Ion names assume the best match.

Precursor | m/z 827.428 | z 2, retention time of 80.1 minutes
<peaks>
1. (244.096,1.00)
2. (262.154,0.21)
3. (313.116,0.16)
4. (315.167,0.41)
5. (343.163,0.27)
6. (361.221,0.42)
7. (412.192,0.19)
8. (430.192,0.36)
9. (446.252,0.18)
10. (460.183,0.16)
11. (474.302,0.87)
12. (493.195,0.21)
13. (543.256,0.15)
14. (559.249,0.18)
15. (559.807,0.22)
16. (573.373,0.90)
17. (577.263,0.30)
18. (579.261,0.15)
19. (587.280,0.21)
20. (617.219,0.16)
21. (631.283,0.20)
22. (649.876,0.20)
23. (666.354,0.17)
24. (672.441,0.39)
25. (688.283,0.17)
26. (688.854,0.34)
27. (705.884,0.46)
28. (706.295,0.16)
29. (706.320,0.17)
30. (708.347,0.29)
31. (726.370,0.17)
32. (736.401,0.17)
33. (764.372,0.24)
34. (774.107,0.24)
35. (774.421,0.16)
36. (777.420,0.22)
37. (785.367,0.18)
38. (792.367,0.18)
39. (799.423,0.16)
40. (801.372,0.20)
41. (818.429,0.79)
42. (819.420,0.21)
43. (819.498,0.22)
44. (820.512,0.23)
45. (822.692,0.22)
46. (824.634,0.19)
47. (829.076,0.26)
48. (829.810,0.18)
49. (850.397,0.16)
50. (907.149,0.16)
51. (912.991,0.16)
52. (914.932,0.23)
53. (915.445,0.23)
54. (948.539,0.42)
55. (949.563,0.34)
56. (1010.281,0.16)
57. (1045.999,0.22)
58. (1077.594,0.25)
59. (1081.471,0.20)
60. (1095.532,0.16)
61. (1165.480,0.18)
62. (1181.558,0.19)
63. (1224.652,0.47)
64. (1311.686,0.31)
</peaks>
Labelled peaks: 262.154 is y2 +SR, 361.221 is y3 +V, 474.302 is y4 +L, 573.373 is y5 +V, 672.441 is y6 +V, 819.498 is y7 +F, 948.539 is y8 +E, 1077.594 is y9 +E, 1224.652 is y10 +F, 1311.686 is y11 +S, 705.884 is y12^2+ +V, 244.096 is b3 +DGA, 343.163 is b4 +V, 430.192 is b5 +S, 577.263 is b6 +F, 706.295 is b7 +E, 1081.471 is b10 +EFV, 559.249 is b6-H2O, 688.283 is b7-H2O, 315.167 is a4, 818.429 is precursor-H2O^2+, 493.195 is internal-SFEE
Leading candidate: DGAVSFEEFVVLVSR, confident, 99%
Modified residues: none | Formula: C75H116N18O24 | Monoisotopic mass: 1652.8410 Da | Bonds covered: 11 of 14 | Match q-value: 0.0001 | Protein: Protein S100-A12 (S100A12, P79105) | Location: 66-80 | Precursor neutral mass: 1652.841 Da

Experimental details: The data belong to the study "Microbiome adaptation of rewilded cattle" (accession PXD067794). The sample under study is from Bos taurus. Recorded for this sample: material: feces; setting: rewilded free-ranging herd, forest and coastal foraging; extract: microbial cell protein, in-gel tryptic digest. Protein digestion was performed with trypsin. Instrument of acquisition: timsTOF Pro.